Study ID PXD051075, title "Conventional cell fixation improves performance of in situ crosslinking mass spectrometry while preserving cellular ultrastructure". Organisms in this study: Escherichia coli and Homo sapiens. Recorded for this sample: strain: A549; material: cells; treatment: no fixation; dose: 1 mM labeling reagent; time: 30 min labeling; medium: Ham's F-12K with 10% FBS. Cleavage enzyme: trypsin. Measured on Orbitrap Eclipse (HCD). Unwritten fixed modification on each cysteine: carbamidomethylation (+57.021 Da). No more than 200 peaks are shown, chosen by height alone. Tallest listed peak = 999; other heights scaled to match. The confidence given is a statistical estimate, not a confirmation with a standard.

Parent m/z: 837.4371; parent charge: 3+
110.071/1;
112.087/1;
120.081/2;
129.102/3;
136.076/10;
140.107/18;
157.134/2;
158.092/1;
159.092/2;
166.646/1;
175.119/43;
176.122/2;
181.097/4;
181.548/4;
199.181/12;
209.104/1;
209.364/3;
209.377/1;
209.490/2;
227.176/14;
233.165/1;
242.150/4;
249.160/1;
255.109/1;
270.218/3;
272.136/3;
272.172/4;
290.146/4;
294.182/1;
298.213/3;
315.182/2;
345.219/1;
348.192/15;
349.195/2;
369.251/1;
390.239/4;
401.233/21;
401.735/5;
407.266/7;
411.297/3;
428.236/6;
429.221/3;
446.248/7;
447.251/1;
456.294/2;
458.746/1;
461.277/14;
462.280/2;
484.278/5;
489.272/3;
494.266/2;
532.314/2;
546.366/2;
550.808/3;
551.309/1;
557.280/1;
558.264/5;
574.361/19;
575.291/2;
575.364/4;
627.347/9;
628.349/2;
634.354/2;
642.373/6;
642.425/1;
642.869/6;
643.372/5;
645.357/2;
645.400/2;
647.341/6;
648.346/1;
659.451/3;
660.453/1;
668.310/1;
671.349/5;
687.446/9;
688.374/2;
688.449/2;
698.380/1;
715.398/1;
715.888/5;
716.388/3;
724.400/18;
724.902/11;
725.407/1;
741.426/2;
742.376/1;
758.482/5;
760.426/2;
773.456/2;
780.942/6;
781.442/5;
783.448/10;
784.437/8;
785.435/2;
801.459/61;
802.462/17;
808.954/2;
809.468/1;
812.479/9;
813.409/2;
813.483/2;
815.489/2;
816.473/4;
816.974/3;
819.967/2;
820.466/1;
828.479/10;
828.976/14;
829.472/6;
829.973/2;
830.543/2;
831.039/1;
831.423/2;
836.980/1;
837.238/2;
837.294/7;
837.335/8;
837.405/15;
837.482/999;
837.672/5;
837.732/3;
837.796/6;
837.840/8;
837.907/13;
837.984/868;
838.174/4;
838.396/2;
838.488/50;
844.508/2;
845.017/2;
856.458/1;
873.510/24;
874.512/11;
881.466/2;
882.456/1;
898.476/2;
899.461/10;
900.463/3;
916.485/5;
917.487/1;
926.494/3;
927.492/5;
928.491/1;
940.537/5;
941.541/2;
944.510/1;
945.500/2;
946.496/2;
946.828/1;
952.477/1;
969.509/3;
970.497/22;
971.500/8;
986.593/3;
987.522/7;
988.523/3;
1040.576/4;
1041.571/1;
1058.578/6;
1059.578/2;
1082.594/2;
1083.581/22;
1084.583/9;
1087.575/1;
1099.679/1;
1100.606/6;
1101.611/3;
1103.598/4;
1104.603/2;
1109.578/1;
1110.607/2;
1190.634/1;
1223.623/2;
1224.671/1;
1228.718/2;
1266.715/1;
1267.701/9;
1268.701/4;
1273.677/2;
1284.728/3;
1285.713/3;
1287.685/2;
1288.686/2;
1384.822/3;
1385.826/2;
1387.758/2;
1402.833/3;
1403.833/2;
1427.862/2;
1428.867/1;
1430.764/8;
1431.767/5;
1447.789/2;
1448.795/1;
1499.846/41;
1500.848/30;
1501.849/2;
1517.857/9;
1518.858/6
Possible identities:
- GK(+56.03)WKPPMIDNPSYQGIWK(+56.03)PR, very low
Observed mass: 2509.289 Da
Peak labels:
- 175.119: y1
- 272.172: y2
- 456.294: y3
- 642.373: y4
- 812.479: y6
- 940.537: y7
- 1103.598: y8
- 1190.634: y9
- 1287.685: y10
- 242.150: b2
- 881.466: b7
- 1109.578: b9
- 1223.623: b10
- 158.092: y1-NH3
- 489.272: b8-NH3++
- 112.087: immonium R-NH3
- 136.076: immonium Y
- 159.092: immonium W
- 176.122: y1 isotope
- 643.372: y4 isotope
- 813.483: y6 isotope
- 941.541: y7 isotope
- 1104.603: y8 isotope
- 1288.686: y10 isotope